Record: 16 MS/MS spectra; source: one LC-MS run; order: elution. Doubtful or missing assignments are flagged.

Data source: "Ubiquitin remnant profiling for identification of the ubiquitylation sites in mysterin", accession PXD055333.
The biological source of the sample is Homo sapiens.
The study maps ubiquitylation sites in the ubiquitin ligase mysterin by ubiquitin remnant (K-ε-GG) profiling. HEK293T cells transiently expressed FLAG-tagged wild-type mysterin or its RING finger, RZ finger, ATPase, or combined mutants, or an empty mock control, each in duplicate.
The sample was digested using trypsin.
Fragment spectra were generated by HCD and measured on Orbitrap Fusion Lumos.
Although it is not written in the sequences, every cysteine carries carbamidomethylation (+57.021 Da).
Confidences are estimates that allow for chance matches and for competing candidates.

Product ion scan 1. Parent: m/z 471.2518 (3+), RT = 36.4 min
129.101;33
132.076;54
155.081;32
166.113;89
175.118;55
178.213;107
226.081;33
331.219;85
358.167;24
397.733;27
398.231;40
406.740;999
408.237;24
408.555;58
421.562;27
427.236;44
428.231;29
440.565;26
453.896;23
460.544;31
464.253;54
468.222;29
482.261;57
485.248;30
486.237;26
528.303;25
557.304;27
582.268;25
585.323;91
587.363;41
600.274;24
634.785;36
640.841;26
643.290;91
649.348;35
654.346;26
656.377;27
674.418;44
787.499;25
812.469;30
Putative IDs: {"NDRDVRLAEPAR": "low", "NDRVDRLAEPAR": "very low"}
Two adjacent residues could be the other way round.
Measured neutral mass: 1410.734 Da
Peak labels (top candidate): 175.118 -> y1; 397.733 -> y7-H2O++; 398.231 -> y7-NH3++; 406.740 -> y7++; 582.268 -> b5-H2O; 600.274 -> b5; 640.841 -> y11-NH3++; 649.348 -> y11++; 656.377 -> y6; 812.469 -> y7

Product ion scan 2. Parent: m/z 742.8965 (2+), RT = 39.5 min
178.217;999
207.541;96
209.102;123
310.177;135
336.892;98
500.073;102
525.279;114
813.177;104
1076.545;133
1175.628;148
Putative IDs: {"HAEK(gg)APTNIVYK": "high"}
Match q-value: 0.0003
Protein match: Replication protein A 32 kDa subunit (RPA2, P15927)
Protein positions: 82-93
Measured neutral mass: 1483.778 Da
Peak labels: 209.102 -> b2; 310.177 -> y2; 1076.545 -> b9; 1175.628 -> b10

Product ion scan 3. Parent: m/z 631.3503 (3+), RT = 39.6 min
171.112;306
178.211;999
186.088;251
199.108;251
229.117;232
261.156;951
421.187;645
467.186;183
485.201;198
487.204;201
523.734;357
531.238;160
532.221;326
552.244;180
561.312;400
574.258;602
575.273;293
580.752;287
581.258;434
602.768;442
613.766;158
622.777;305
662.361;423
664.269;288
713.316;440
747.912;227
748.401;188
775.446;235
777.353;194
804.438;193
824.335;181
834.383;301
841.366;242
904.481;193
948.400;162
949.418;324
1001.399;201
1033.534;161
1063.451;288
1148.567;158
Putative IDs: {"ANVINKQEHDIIKQK(gg)": "moderate", "ANVINKQEHDIIK(gg)QK": "very low"}
The peaks do not settle the modification site.
Protein match: Baculoviral IAP repeat-containing protein 2 (BIRC2, Q13490)
Protein positions: 485-499
Measured neutral mass: 1891.029 Da
Peak labels (top candidate): 186.088 -> b2; 261.156 -> y1; 747.912 -> y11++; 804.438 -> y12++

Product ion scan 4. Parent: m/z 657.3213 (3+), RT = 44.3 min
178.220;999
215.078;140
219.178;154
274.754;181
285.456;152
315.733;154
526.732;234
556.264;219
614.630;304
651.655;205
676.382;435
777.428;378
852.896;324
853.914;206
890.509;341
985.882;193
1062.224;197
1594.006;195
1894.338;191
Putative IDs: {"KHNNCMASHLTPAVYAR": "high"}
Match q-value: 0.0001
Protein match: Creatine kinase U-type, mitochondrial (CKMT1A, P12532)
Protein positions: 58-74
Measured neutral mass: 1968.942 Da
Peak labels: 651.655 -> prec-NH3+++; 676.382 -> y6; 777.428 -> y7; 852.896 -> y15++; 853.914 -> b15-H2O++; 890.509 -> y8

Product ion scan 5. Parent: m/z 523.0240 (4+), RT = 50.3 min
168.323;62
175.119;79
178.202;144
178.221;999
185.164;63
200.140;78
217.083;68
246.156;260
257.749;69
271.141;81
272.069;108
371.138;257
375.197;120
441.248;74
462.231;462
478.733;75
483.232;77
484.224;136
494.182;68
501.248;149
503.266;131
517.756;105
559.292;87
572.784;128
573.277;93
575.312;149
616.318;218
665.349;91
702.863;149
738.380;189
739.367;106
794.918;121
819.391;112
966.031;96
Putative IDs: {"QCVLLAK(gg)QSKDELSEAR": "high", "QCVLLAKQSK(gg)DELSEAR": "very low"}
The peaks do not settle the modification site.
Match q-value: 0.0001
Protein match: Tetratricopeptide repeat protein 28 (TTC28, Q96AY4)
Protein positions: 339-355
Measured neutral mass: 2088.067 Da
Peak labels (top candidate): 175.119 -> y1; 217.083 -> internal-SE; 246.156 -> y2; 272.069 -> b2-NH3; 371.138 -> b3-NH3; 375.197 -> y3; 462.231 -> y4; 483.232 -> b4-H2O; 484.224 -> b4-NH3; 501.248 -> b4; 517.756 -> y9++; 572.784 -> y10-H2O++; 573.277 -> y10-NH3++; 575.312 -> y5; 702.863 -> y11++; 738.380 -> y12++; 794.918 -> y13++; 819.391 -> y7

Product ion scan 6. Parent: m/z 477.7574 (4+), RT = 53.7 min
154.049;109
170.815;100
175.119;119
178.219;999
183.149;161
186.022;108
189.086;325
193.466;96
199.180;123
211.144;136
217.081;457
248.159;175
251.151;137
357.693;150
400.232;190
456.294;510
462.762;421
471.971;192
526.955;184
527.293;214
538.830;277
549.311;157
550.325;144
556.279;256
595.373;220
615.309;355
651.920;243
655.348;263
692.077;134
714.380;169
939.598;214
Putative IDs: {"SEIPTK(gg)DVPIVHTETK": "high"}
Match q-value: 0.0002
Protein match: Protein 4.1 (EPB41, P11171)
Protein positions: 748-763
Measured neutral mass: 1907.000 Da
Peak labels: 189.086 -> a2; 217.081 -> b2; 248.159 -> y2; 357.693 -> y6++; 462.762 -> y8++; 526.955 -> y13+++; 527.293 -> y13+++ M+1; 615.309 -> y5; 714.380 -> y6

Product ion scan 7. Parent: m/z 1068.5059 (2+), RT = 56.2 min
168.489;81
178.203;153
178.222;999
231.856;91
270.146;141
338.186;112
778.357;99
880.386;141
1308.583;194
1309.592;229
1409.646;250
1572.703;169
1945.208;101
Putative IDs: {"SISLYYTGEK(gg)GQNQDYR": "high"}
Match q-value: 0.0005
Protein match: Nucleolin (NCL, P19338)
Protein positions: 458-474
Measured neutral mass: 2134.997 Da
Peak labels: 270.146 -> b3-H2O; 338.186 -> y2; 778.357 -> b13++; 880.386 -> y7; 1308.583 -> y10; 1309.592 -> y10 M+1; 1409.646 -> y11; 1572.703 -> y12

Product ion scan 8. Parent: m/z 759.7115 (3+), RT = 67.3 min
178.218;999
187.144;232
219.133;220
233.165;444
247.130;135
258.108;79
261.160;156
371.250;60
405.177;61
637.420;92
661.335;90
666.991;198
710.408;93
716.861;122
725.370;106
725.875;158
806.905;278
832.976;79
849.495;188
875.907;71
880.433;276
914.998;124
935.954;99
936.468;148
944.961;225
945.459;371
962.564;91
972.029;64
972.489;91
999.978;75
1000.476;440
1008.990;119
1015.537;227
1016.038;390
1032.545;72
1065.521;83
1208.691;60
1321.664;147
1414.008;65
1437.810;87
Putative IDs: {"FLQEFYQDDELGKK(gg)QFK": "low", "FLQEFYQDDELGK(gg)KQFK": "low"}
The peaks do not settle the modification site.
Protein match: DNA replication licensing factor MCM7 (MCM7, P33993)
Protein positions: 16-32
Measured neutral mass: 2276.113 Da
Peak labels (top candidate): 233.165 -> a2; 258.108 -> internal-QE; 261.160 -> b2; 405.177 -> internal-QEF; 661.335 -> y10++; 716.861 -> y11-NH3++; 725.370 -> y11++; 725.875 -> y11++ M+1; 806.905 -> y12++; 849.495 -> y6; 880.433 -> y13++; 935.954 -> y14-H2O++; 944.961 -> y14++; 945.459 -> y14++ M+1; 962.564 -> y7; 999.978 -> y15-H2O++; 1000.476 -> y15-NH3++; 1008.990 -> y15++; 1065.521 -> y16++; 1321.664 -> y10

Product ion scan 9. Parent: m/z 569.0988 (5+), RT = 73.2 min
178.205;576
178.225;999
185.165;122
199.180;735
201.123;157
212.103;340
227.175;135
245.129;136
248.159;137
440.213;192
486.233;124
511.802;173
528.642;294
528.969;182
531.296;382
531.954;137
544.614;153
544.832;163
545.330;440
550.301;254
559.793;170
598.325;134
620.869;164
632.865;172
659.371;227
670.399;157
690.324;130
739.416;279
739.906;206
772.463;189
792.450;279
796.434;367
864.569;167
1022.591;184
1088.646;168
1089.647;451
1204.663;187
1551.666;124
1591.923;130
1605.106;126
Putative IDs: {"VISHYAGQDATDPFVAFHINKGLVK(gg)": "low", "VISHYAGQDATDPFVAFHINK(gg)GLVK": "low"}
The peaks do not settle the modification site.
Protein match: Acyl-CoA (8-3)-desaturase (FADS1, O60427)
Protein positions: 58-82
Measured neutral mass: 2840.458 Da
Peak labels (top candidate): 185.165 -> a2; 486.233 -> b9++; 511.802 -> y8++; 528.642 -> y13+++; 620.869 -> y10++; 670.399 -> y11++; 772.463 -> y6; 792.450 -> y13++; 1022.591 -> y8

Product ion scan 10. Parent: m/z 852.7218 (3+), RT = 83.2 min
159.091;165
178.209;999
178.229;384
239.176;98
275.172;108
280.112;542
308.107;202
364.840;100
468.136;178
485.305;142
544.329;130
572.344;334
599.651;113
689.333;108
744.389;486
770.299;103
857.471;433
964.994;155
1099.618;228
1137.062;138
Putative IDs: {"CFCCGLMLDNWK(gg)LGDSPIQK": "high"}
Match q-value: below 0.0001
Protein match: Baculoviral IAP repeat-containing protein 2 (BIRC2, Q13490)
Protein positions: 83-102
Measured neutral mass: 2555.144 Da
Peak labels: 159.091 -> imm(W); 275.172 -> y2; 280.112 -> a2; 308.107 -> b2; 468.136 -> b3; 485.305 -> y4; 572.344 -> y5; 744.389 -> y7; 857.471 -> y8; 964.994 -> y16++; 1099.618 -> y9

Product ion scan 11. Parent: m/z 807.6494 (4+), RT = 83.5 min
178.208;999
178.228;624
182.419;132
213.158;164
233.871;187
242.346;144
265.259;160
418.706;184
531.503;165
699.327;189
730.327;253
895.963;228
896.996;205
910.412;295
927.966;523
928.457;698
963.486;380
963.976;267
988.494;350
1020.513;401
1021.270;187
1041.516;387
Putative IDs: {"WFTHASPTLFNAGTNRPQLSSCFLLSM(ox)K": "low"}
Measured neutral mass: 3226.568 Da
Peak labels: 730.327 -> b6; 895.963 -> y16-CH4SO++; 910.412 -> b8-H2O; 927.966 -> y16++; 963.486 -> y17++; 1020.513 -> y18++; 1041.516 -> b9

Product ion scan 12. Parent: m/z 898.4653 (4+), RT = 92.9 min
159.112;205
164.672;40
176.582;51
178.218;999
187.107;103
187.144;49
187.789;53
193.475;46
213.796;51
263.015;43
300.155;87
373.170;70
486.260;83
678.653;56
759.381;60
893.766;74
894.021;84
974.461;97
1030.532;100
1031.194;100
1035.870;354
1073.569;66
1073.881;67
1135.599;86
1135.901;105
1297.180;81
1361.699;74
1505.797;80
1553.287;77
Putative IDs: {"SVGELPSTVESLQK(gg)VQEQVHTLLSQDQAQAAR": "low"}
Measured neutral mass: 3589.832 Da
Peak labels: 159.112 -> a2; 187.107 -> b2; 300.155 -> internal-GEL; 373.170 -> b4; 486.260 -> b5; 759.381 -> y7; 974.461 -> y9; 1035.870 -> y27+++; 1073.569 -> y28+++; 1135.599 -> y30+++; 1553.287 -> y27++

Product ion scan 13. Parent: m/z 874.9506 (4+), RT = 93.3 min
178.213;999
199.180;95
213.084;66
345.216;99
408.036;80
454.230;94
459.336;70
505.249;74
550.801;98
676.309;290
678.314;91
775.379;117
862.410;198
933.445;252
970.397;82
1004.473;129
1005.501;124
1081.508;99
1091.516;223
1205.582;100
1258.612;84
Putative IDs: {"LIDIQEK(gg)IQALQTACPDLQLSAASVGNCPTK": "high"}
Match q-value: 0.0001
Protein match: Pericentriolar material 1 protein (PCM1, Q15154)
Protein positions: 756-786
Measured neutral mass: 3495.773 Da
Peak labels: 199.180 -> a2; 345.216 -> y3; 454.230 -> internal-PDLQ; 505.249 -> y4; 676.309 -> y6; 775.379 -> y7; 862.410 -> y8; 933.445 -> y9; 1091.516 -> y11

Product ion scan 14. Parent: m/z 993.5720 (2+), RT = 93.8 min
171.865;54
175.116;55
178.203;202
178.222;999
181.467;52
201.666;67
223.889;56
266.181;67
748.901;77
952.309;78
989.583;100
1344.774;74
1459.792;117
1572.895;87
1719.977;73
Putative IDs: {"ASAALLDK(gg)LYALGLVPTR": "low"}
Measured neutral mass: 1985.129 Da
Peak labels: 175.116 -> y1; 989.583 -> y9; 1344.774 -> b12; 1572.895 -> y13

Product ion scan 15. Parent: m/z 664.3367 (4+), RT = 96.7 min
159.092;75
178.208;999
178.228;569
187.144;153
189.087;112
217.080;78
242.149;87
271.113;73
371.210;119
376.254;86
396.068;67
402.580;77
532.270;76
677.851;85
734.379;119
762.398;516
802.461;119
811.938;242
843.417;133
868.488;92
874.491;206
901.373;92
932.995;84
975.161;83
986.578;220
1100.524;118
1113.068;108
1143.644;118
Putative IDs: {"SETITEEELVGLMNKFVEDTK(gg)K": "moderate", "SETITEEELVGLMNK(gg)FVEDTKK": "very low", "SETITEEELVGLMNKFVEDTKK(gg)": "very low"}
The peaks do not settle the modification site.
Protein match: Carbonyl reductase [NADPH] 1 (CBR1, P16152)
Protein positions: 160-181
Measured neutral mass: 2653.318 Da
Peak labels (top candidate): 189.087 -> a2; 217.080 -> b2; 532.270 -> b5; 734.379 -> y5; 762.398 -> y12++; 811.938 -> y13++; 868.488 -> y14++; 901.373 -> b8-H2O; 932.995 -> y15++

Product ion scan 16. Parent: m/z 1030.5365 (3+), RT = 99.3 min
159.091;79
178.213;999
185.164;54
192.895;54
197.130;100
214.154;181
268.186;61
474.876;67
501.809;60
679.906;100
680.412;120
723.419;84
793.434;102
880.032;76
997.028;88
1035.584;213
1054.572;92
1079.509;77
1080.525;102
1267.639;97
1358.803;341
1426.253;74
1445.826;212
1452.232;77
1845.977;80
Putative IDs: {"QIWQDNQALFGDEVSPLLK(gg)QYILEK": "high"}
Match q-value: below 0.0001
Protein match: Negative elongation factor B (NELFB, Q8WX92)
Protein positions: 148-172
Measured neutral mass: 3088.588 Da
Peak labels: 159.091 -> imm(W); 214.154 -> a2; 679.906 -> y10++; 680.412 -> y10++ M+1; 723.419 -> y11++; 793.434 -> y6; 997.028 -> y16++; 1035.584 -> y7; 1079.509 -> b9-H2O; 1080.525 -> b9-NH3; 1267.639 -> y21++; 1358.803 -> y10; 1445.826 -> y11; 1845.977 -> y15